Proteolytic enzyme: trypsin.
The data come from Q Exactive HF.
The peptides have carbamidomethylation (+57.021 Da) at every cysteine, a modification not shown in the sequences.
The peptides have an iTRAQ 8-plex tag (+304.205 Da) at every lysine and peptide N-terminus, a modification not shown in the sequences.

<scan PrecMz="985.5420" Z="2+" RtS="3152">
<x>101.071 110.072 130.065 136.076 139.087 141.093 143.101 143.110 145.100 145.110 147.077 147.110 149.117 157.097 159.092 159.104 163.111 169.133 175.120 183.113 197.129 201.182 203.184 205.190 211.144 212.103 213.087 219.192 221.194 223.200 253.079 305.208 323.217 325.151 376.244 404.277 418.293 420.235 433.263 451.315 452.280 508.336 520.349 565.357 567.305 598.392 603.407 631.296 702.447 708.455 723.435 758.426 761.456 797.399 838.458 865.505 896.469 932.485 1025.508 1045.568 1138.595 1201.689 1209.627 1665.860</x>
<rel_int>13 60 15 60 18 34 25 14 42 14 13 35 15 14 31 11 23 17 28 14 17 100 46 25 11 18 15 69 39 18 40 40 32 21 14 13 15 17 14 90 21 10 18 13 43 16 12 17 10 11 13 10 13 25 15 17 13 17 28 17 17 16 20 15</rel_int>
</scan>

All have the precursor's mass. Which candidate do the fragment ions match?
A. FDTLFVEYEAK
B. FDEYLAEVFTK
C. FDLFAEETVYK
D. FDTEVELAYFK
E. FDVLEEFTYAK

(D)

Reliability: 0.99
Peak identities: 136.076 = imm. Y, 451.315 = y1, 452.280 = b1, 567.305 = b2, 598.392 = y2, 761.456 = y3, 797.399 = b4, 896.469 = b5, 1025.508 = b6, 1138.595 = b7, 1209.627 = b8